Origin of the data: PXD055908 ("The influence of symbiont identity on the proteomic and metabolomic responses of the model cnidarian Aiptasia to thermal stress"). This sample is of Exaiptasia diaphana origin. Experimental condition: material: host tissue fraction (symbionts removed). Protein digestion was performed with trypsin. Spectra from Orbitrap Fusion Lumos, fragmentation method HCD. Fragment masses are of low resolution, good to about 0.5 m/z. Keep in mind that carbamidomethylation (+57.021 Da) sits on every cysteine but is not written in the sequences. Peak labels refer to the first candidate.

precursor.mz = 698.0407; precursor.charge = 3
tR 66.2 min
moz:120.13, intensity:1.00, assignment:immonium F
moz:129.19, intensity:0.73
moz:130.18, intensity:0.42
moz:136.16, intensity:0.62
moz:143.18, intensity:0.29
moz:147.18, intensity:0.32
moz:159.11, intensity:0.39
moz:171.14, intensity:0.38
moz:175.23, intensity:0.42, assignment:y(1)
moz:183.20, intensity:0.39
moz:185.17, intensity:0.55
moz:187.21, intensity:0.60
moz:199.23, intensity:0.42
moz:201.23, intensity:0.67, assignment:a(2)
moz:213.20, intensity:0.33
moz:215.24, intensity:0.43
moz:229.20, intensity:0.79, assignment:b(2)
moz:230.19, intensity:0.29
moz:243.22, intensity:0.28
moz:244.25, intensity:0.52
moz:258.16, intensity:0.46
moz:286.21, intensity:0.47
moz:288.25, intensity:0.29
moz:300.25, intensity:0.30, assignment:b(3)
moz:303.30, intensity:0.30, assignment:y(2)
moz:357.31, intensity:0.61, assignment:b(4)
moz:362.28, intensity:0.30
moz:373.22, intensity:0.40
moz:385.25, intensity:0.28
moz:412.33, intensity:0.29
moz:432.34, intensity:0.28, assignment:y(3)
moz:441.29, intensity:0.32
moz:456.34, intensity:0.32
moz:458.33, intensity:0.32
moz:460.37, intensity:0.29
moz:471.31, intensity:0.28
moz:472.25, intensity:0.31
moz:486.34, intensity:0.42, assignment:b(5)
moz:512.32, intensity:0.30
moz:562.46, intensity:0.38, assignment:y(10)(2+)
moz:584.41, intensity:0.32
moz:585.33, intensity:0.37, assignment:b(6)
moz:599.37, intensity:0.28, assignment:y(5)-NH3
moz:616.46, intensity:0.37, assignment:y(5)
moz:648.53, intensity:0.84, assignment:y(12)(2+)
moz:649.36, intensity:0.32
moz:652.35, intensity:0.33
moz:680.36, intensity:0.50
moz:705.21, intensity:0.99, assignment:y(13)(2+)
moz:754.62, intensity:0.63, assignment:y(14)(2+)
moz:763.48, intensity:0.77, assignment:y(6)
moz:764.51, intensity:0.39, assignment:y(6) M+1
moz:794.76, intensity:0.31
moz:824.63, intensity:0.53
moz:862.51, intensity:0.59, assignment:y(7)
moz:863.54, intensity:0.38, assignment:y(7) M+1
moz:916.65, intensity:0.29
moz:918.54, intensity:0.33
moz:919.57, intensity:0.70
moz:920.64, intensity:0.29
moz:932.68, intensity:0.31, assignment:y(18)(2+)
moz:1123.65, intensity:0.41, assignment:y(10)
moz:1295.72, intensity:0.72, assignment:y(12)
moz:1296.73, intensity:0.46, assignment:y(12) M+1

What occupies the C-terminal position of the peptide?
Arginine (R).

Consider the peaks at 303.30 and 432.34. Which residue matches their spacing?
The residue mass of glutamate (E) is 129.04, which matches the gap of 129.04.

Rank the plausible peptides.
LDAGEVVIGDGGFVFALEKR
Probability correct: 99%